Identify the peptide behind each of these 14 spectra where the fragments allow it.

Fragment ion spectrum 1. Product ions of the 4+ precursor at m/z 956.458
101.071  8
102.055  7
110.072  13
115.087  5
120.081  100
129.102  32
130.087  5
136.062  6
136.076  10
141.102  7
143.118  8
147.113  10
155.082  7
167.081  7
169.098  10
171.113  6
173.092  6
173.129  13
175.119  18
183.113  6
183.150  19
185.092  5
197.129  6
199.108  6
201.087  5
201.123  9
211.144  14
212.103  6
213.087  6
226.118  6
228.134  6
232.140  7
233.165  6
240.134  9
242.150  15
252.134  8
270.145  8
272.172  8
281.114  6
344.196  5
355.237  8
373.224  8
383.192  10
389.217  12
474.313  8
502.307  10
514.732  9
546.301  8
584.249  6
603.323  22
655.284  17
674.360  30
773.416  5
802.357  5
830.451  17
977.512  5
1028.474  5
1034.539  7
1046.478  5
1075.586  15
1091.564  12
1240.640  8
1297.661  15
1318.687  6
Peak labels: 175.119: y1+ +R | 232.140: y2+ +G | 546.301: y6+ | 603.323: y7+ +G | 674.360: y8+ +A | 773.416: y9+ +V | 830.451: y10+ +G | 977.512: y11+ +F | 1034.539: y12+ +G | 1091.564: y13+ +G | 1318.687: y16+ +GGL | 226.118: b2+ +QP | 584.249: b5-NH3+ | 655.284: b6-NH3+ | 802.357: b7-NH3+ | 1046.478: b10-H2O+ | 101.071: a1+ | 143.118: int(IG-CO) | 155.082: int(PG) | 167.081: int(SP-H2O) | 171.113: int(IG) | 173.129: int(SI-CO) | 183.113: int(SI-H2O) | 183.150: int(PI-CO) | 185.092: int(SP) | 201.123: int(SI) | 211.144: int(PI) | 228.134: int(GGL) | 242.150: int(LQ) | 383.192: int(PIGD) | 120.081: immonium F
Matches:
* QPFNNAFGTSIFS[Phospho]PIGDLQSPGFGGLGGFGVAGGSGLGR selected as M+2	45%
* QPFNNAFGTSIFSPIGDLQS[Phospho]PGFGGLGGFGVAGGSGLGR selected as M+2	20%
* QPFNNAFGTS[Phospho]IFSPIGDLQSPGFGGLGGFGVAGGSGLGR selected as M+2	15%
* QPFNNAFGT[Phospho]SIFSPIGDLQSPGFGGLGGFGVAGGSGLGR selected as M+2	5%
Too few site-determining ions to place the modification firmly.
From protein: GYF domain-containing protein (NCU09657, Q7S266)
Measured neutral mass: 3821.803 Da (M+2 peak)

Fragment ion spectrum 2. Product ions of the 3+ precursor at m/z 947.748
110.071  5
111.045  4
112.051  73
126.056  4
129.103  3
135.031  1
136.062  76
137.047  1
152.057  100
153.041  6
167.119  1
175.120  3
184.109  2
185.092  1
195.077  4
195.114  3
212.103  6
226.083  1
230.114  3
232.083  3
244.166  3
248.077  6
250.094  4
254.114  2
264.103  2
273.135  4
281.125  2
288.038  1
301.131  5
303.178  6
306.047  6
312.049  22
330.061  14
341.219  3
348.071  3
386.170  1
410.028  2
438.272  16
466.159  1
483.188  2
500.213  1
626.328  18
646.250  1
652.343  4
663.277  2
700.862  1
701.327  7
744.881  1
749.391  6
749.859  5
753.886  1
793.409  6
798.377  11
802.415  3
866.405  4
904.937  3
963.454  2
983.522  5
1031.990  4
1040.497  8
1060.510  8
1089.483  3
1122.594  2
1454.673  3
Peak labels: 175.120: y1+ +R | 303.178: y2+ +Q | 626.328: y5+ +PPE | 1089.483: y20++ | 212.103: b2+ +NP | 386.170: b4+ +SS | 500.213: b5+ +N | 663.277: b6+ +Y | 904.937: y17-H3PO4++ | 1040.497: y20-H3PO4++ | 195.077: b2-NH3+ | 281.125: b3-H2O+ | 483.188: b5-NH3+ | 646.250: b6-NH3+ | 184.109: a2+
Matches:
* NPSSNYPSSPQQQGGTSSRSS[Phospho]PPEQR selected as M+1	55%
* NPSSNYPSSPQQQGGTSSRS[Phospho]SPPEQR selected as M+1	10%
* NPSSNYPSSPQQQGGTSS[Phospho]RSSPPEQR selected as M+1	10%
* NPSSNYPSSPQQQGGTS[Phospho]SRSSPPEQR selected as M+1	10%
Too few site-determining ions to place the modification firmly.
From protein: non-specific serine/threonine protein kinase (vel, Q7RYQ4)
Measured neutral mass: 2840.222 Da (M+1 peak)

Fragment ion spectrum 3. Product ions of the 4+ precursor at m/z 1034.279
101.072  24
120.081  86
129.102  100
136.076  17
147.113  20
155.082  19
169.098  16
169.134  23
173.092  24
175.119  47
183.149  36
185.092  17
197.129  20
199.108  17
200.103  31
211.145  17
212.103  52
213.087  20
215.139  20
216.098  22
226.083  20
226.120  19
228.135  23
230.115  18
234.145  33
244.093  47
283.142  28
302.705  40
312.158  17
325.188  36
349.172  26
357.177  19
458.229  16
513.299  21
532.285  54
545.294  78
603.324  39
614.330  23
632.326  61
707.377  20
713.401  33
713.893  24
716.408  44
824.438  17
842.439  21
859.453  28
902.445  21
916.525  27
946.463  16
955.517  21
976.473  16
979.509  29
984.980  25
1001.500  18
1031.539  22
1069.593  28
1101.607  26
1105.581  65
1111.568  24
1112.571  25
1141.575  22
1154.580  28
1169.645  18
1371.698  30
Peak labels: 147.113: y1+ +K | 234.145: y2+ +S | 349.172: y3+ +D | 545.294: y5+ +PV | 632.326: y6+ +S | 859.453: y8+ +NI | 1069.593: y10+ +PI | 513.299: b5+ | 842.439: b8+ +TNN | 955.517: b9+ +L | 1169.645: b11+ +TL | 129.102: y1-H2O+ | 1105.581: y22-H3PO4++ | 312.158: int(PVD) | 325.188: int(PIN) | 357.177: int(LNE) | 101.072: immonium Q
Matches:
* KLEAATNNLTLNEAQTLPPSPHETGVVAS[Phospho]PINISPVDSK selected as M+1	45%
* KLEAATNNLTLNEAQTLPPS[Phospho]PHETGVVASPINISPVDSK selected as M+1	40%
Too few site-determining ions to place the modification firmly.
From protein: PH domain-containing protein (NCU03886, Q7RZE1)
Measured neutral mass: 4133.087 Da (M+1 peak)

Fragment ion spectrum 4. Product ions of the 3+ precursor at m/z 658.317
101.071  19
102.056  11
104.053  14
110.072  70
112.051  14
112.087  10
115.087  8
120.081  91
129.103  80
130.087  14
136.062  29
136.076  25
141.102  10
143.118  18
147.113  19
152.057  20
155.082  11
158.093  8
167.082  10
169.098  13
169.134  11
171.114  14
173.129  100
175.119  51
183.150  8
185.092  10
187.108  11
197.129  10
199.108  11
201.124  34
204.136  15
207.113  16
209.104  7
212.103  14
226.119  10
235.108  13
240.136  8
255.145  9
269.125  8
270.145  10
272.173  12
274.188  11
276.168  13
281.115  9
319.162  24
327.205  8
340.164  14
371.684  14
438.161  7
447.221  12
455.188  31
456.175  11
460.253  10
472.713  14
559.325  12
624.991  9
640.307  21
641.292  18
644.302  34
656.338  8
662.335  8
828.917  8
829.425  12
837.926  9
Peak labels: 175.119: y1+ +R | 272.173: y2+ +P | 158.093: y1-NH3+ | 255.145: y2-NH3+ | 371.684: b7-H3PO4++ | 455.188: b8-H2O++ | 472.713: b9-H3PO4++ | 624.991: parent-H3PO4+++ | 112.087: immonium R-NH3
Matches:
* S[Phospho]RRGSTDSDAATTIISPR selected as M+2	25%
* SRRGS[Phospho]TDSDAATTIISPR selected as M+2	15%
* SRRGST[Phospho]DSDAATTIISPR selected as M+2	10%
Too few site-determining ions to place the modification firmly.
Measured neutral mass: 1971.929 Da (M+2 peak)

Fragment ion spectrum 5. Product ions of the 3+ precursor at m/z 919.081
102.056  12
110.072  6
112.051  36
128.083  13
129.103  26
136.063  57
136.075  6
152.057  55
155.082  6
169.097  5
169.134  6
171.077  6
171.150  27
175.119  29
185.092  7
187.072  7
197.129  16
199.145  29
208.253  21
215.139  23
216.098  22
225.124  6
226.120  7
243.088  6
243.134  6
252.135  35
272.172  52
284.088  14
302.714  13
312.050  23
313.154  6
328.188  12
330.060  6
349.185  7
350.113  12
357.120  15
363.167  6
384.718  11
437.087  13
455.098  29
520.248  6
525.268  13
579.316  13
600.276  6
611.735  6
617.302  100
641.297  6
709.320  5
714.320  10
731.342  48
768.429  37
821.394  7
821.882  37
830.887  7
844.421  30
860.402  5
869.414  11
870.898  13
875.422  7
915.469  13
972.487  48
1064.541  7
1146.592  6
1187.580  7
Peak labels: 175.119: y1+ +R | 349.185: y3+ +SS | 520.248: y5+ +GN | 617.302: y6+ +P | 731.342: y7+ +N | 844.421: y8+ +L | 915.469: y9+ +A | 972.487: y10+ +G | 1187.580: y12+ +SQ | 199.145: b2+ +VV | 328.188: b3+ +E | 600.276: y6-NH3+ | 714.320: y7-NH3+ | 579.316: b6-H3PO4+ | 171.150: a2+ | 216.098: int(AGS) | 350.113: int(PAT[Phospho]) | 102.056: immonium E
Matches:
* VVEPAT[Phospho]PSSDAGSSTTSQGALNPGNSSR selected as M+1	40%
* VVEPATPSSDAGSSTT[Phospho]SQGALNPGNSSR selected as M+1	15%
* VVEPATPSSDAGSS[Phospho]TTSQGALNPGNSSR selected as M+1	5%
* VVEPATPSSDAGSST[Phospho]TSQGALNPGNSSR selected as M+1	5%
Too few site-determining ions to place the modification firmly.
Measured neutral mass: 2754.221 Da (M+1 peak)

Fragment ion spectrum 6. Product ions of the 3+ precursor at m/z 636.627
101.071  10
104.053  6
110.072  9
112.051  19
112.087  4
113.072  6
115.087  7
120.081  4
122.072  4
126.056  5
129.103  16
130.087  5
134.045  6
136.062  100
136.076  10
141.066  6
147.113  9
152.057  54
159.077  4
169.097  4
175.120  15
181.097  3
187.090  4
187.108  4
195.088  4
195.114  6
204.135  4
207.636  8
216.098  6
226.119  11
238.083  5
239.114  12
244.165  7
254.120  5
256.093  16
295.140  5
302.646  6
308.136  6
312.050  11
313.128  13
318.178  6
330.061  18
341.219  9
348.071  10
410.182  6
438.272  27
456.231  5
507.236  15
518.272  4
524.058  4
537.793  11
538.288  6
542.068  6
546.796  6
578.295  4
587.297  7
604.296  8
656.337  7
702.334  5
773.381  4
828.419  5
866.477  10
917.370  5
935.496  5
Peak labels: 147.113: y1+ +K | 828.419: y8+ | 129.103: y1-H2O+ | 130.087: y1-NH3+ | 456.231: y9-H3PO4++ | 187.090: b2-H2O+ | 604.296: b11-H3PO4++ | 101.071: immonium Q | 104.053: immonium M | 120.081: immonium F
Matches:
* GFGFVKMMT[Phospho]PEQANAAK selected as M+1	75%
Measured neutral mass: 1906.859 Da (M+1 peak)

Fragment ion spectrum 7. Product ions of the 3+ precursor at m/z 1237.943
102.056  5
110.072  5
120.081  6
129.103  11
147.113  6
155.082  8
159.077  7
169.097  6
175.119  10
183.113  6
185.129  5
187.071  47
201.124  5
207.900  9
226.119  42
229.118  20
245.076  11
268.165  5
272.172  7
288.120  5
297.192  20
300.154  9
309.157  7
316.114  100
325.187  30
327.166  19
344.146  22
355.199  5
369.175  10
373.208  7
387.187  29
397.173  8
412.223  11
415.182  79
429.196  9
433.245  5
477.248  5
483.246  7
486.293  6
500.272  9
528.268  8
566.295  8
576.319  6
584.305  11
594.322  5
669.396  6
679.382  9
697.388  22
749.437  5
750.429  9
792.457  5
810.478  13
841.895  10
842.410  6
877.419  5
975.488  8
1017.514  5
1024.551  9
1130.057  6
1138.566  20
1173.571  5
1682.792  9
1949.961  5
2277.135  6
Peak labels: 147.113: y1+ +K | 433.245: y4+ +ATN | 187.071: b2+ +AD | 316.114: b3+ +E | 415.182: b4+ +V | 528.268: b5+ +I | 129.103: y1-H2O+ | 1024.551: y10-H3PO4+ | 1682.792: y16-H3PO4+ | 841.895: y16-H3PO4++ | 877.419: y17-H3PO4++ | 1949.961: y19-H3PO4+ | 975.488: y19-H3PO4++ | 1138.566: y22-H3PO4++ | 397.173: b4-H2O+ | 159.077: a2+ | 288.120: a3+ | 387.187: a4+ | 500.272: a5+ | 155.082: int(PG) | 169.097: int(AP) | 185.129: int(AL) | 201.124: int(EV-CO) | 226.119: int(PQ) | 229.118: int(EV) | 245.076: int(DE) | 268.165: int(IPG) | 309.157: int(PQT-H2O) | 325.187: int(PGAV) | 327.166: int(PQT) | 344.146: int(DEV) | 373.208: int(STAL) | 594.322: int(PQTPVA) | 102.056: immonium E
Matches:
* ADEVIPGAVSTALLPQTPVAPESESEPS[Phospho]RPATATNK selected as M+1	35%
* ADEVIPGAVSTALLPQTPVAPESESEPSRPAT[Phospho]ATNK selected as M+1	25%
* ADEVIPGAVSTALLPQTPVAPESES[Phospho]EPSRPATATNK selected as M+1	10%
* ADEVIPGAVSTALLPQTPVAPES[Phospho]ESEPSRPATATNK selected as M+1	5%
Too few site-determining ions to place the modification firmly.
Measured neutral mass: 3710.807 Da (M+1 peak)

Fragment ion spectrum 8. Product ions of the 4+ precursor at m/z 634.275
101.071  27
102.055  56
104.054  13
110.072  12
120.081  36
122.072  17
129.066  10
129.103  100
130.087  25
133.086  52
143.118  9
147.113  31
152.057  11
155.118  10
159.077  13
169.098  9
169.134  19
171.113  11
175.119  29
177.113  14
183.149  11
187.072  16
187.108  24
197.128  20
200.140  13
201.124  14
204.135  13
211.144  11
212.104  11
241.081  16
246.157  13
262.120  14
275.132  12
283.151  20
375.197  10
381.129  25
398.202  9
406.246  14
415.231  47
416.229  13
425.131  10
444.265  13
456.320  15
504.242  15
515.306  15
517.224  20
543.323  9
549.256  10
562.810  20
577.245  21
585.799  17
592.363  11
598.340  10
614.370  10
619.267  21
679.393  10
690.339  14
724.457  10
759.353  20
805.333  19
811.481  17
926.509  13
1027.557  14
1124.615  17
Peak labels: 175.119: y1+ +R | 246.157: y2+ +A | 375.197: y3+ +E | 504.242: y4+ +E | 619.267: y5+ +D | 805.333: y7+ +GE | 101.071: immonium Q | 102.055: immonium E | 110.072: immonium H
Matches:
* KPLLAHQNS[Phospho]DTEQGEGEDEEAR selected as M+1	40%
* KPLLAHQNSDT[Phospho]EQGEGEDEEAR selected as M+1	30%
* KPLLAHQN[Deamidated]S[Phospho]DTEQGEGEDEEAR	10%
Measured neutral mass: 2533.071 Da (M+1 peak)

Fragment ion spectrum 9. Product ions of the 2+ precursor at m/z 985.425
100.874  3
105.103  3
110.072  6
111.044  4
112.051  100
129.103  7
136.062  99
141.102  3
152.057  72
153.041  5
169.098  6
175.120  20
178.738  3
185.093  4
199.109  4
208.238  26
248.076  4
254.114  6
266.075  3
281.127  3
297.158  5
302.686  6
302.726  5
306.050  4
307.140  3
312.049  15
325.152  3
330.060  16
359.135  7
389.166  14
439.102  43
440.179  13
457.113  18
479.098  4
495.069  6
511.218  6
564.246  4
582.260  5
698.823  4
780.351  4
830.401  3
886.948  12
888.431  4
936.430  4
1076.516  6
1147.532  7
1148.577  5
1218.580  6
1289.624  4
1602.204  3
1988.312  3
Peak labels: 175.120: y1+ +R | 1076.516: y10+ | 1147.532: y11+ +A | 1218.580: y12+ +A | 1289.624: y13+ +A | 254.114: b3-H3PO4+ | 325.152: b4-H3PO4+ | 440.179: b5-H3PO4+ | 511.218: b6-H3PO4+ | 582.260: b7-H3PO4+
Matches:
* S[Phospho]PSADAAAAAANSNSNSNIR selected as M+1	50%
* SPS[Phospho]ADAAAAAANSNSNSNIR selected as M+1	35%
Too few site-determining ions to place the modification firmly.
From protein: Intracellular protein transporter (NCU06774, Q1K8Z5)
Measured neutral mass: 1968.835 Da (M+1 peak)

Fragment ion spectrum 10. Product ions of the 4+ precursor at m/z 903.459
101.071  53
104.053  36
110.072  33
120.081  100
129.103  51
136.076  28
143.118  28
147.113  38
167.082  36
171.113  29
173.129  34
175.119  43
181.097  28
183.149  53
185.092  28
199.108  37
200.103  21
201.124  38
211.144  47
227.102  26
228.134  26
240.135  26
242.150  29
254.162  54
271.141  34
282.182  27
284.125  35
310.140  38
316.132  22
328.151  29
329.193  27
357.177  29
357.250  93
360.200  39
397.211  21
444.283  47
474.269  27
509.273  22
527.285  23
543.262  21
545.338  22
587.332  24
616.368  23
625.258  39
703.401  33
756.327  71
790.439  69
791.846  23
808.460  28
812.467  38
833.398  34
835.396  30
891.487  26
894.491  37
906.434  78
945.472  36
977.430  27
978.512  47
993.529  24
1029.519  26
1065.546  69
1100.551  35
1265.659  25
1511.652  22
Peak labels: 147.113: y1+ +K | 357.250: y3+ +PL | 444.283: y4+ +S | 616.368: y6+ +AT | 703.401: y7+ +S | 790.439: y8+ +S | 891.487: y9+ +T | 978.512: y10+ +S | 1065.546: y11+ +S | 1265.659: y13+ +SL | 625.258: b5+ | 835.396: b7+ +PL | 906.434: b8+ +A | 129.103: y1-H2O+ | 199.108: b2-NH3+ | 527.285: b5-H3PO4+ | 808.460: b8-H3PO4+ | 282.182: int(PLA) | 316.132: int(PSM) | 357.177: int(LQD) | 543.262: int(PSMVQ) | 101.071: immonium Q | 104.053: immonium M
Matches:
* KSS[Phospho]LEPLAPSMVQQLQDLQGLSLSSTSSATSPLK selected as M+2	55%
* KS[Phospho]SLEPLAPSMVQQLQDLQGLSLSSTSSATSPLK selected as M+2	30%
Too few site-determining ions to place the modification firmly.
From protein: Guanine nucleotide exchange factor Vps9 (NCU07301, V5IMU4)
Measured neutral mass: 3609.807 Da (M+2 peak)

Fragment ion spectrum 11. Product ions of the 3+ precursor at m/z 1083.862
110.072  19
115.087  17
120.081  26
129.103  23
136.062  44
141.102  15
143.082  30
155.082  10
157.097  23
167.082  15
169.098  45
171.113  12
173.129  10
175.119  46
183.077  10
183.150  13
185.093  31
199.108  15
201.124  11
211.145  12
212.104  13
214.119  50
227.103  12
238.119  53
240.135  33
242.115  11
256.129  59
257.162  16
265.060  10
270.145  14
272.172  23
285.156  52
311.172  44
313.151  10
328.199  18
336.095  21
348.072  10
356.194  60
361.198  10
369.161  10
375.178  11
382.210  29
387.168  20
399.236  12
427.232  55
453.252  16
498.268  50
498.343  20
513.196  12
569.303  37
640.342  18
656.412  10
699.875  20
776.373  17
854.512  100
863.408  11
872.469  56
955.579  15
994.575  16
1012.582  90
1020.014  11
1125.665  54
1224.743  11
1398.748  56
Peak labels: 175.119: y1+ +R | 498.343: y4+ +PIL | 656.412: y6+ +SA | 854.512: y8+ +PT | 1012.582: y10+ +GT | 1125.665: y11+ +I | 1224.743: y12+ +V | 185.093: b2+ +SP | 256.129: b3+ +A | 387.168: b4+ +M | 994.575: y10-H2O+ | 872.469: y17-NH3++ | 167.082: b2-H2O+ | 238.119: b3-H2O+ | 369.161: b4-H2O+ | 157.097: a2+ | 242.115: int(PGS) | 270.145: int(TPA) | 110.072: immonium H | 120.081: immonium F
Matches:
* SPAMSSLTPAHS[Phospho]PGSFSNSTVIGTPTSAPILR selected as M+1	35%
* SPAMSSLT[Phospho]PAHSPGSFSNSTVIGTPTSAPILR selected as M+1	30%
* SPAMSS[Phospho]LTPAHSPGSFSNSTVIGTPTSAPILR selected as M+1	5%
Too few site-determining ions to place the modification firmly.
Measured neutral mass: 3248.564 Da (M+1 peak)

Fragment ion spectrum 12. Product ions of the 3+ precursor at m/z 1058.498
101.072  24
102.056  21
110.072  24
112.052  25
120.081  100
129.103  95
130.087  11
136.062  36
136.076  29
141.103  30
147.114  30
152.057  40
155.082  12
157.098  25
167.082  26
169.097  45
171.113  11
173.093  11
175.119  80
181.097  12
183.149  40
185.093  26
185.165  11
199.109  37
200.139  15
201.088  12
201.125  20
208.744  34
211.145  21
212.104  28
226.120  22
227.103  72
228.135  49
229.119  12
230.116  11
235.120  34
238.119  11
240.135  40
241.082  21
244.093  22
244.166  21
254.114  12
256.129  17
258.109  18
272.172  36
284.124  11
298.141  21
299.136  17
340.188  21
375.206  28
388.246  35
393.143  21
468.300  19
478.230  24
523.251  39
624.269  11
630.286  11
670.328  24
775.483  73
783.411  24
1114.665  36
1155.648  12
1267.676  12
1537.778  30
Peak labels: 175.119: y1+ +R | 670.328: y6+ | 783.411: y7+ +L | 1537.778: y15+ | 244.093: b2+ +QD | 523.251: b5-H3PO4+ | 101.072: a1+ | 228.135: int(IGG) | 299.136: int(SPN) | 110.072: immonium H | 120.081: immonium F
Matches:
* QDS[Phospho]PIGGSPNPSSALFPSNAGNTILSSSPHR selected as M+1	30%
* QDSPIGGS[Phospho]PNPSSALFPSNAGNTILSSSPHR selected as M+1	20%
Too few site-determining ions to place the modification firmly.
Measured neutral mass: 3172.472 Da (M+1 peak)

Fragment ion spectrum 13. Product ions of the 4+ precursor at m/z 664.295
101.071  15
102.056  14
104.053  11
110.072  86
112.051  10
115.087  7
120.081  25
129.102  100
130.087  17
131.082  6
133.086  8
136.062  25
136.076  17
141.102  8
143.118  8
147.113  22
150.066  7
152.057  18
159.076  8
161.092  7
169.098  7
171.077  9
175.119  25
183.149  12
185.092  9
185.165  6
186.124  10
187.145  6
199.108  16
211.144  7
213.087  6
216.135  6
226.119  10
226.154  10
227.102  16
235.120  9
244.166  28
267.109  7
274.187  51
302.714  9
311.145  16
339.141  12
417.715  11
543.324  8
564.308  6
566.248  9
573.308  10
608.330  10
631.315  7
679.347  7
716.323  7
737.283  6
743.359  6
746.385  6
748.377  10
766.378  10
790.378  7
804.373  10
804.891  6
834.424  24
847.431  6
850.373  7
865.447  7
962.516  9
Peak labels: 147.113: y1+ +K | 244.166: y2+ +P | 679.347: b6+ | 766.378: b7+ +S | 865.447: b8+ +V | 129.102: y1-H2O+ | 130.087: y1-NH3+ | 226.154: y2-H2O+ | 716.323: y14-H3PO4++ | 748.377: b7-H2O+ | 847.431: b8-H2O+ | 143.118: a2+ | 102.056: immonium E | 110.072: immonium H
Matches:
* LGEHELSVTSASGEHADS[Phospho]GDNVHPK selected as M+1	40%
* LGEHELSVTSAS[Phospho]GEHADSGDNVHPK selected as M+1	30%
* LGEHELS[Phospho]VTSASGEHADSGDNVHPK selected as M+1	5%
* LGEHELSVTS[Phospho]ASGEHADSGDNVHPK selected as M+1	5%
Too few site-determining ions to place the modification firmly.
From protein: RNA-binding protein Vip1 (NCU05488, Q7S6V1)
Measured neutral mass: 2653.151 Da (M+1 peak)

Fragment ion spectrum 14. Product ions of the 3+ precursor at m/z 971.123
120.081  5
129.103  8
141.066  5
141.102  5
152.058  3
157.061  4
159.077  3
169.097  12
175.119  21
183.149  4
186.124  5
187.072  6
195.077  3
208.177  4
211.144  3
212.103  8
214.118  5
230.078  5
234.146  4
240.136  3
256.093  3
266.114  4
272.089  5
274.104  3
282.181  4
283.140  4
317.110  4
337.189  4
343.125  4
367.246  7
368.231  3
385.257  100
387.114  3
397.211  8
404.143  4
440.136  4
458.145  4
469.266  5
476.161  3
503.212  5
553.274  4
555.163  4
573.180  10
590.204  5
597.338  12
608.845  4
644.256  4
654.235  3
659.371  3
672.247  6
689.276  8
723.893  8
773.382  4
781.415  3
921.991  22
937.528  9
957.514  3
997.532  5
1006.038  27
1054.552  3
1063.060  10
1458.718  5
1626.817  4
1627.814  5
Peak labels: 175.119: y1+ +R | 385.257: y3+ +PL | 597.338: y5+ +PD | 937.528: y8+ +PSR | 469.266: y8++ | 187.072: b2+ +AD | 274.104: b3+ +S | 476.161: b5+ +SD | 590.204: b6+ +N | 689.276: b7+ +V | 367.246: y3-H2O+ | 368.231: y3-NH3+ | 608.845: y11-H3PO4++ | 659.371: y12-H3PO4++ | 723.893: y13-H3PO4++ | 921.991: y17-H3PO4++ | 957.514: y18-H3PO4++ | 1006.038: y19-H3PO4++ | 1063.060: y20-H3PO4++ | 256.093: b3-H2O+ | 343.125: b4-H2O+ | 573.180: b6-NH3+ | 672.247: b7-NH3+ | 159.077: a2+ | 141.102: int(PA-CO) | 169.097: int(PA) | 183.149: int(PI-CO) | 186.124: int(NV-CO) | 211.144: int(PI) | 212.103: int(NP) | 214.118: int(NV) | 230.078: int(DN) | 240.136: int(APA) | 282.181: int(PAI) | 283.140: int(NPA) | 317.110: int(SDN) | 337.189: int(PAPA) | 397.211: int(PAID) | 404.143: int(SSDN) | 553.274: int(PSRPD)
Matches:
* ADSSDNVNPAPAIDETPIS[Phospho]PSRPDPLR	95%
* ADSSDNVNPAPAIDET[Phospho]PISPSRPDPLR	5%
Too few site-determining ions to place the modification firmly.
Molecular formula: C119H192N35O48P
Monoisotopic mass: 2910.3397 Da
From protein: RPEL repeat protein (NCU02453, V5IMH6)
Measured neutral mass: 2910.347 Da
Stretches of unproven order: A1-D2, S4-D5, N8-S19, P20-R22, P23-D24, P25-L26

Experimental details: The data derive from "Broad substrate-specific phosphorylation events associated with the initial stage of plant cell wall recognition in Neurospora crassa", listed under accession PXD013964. Species: Neurospora crassa. Protein cleavage by trypsin. Measured on Q Exactive.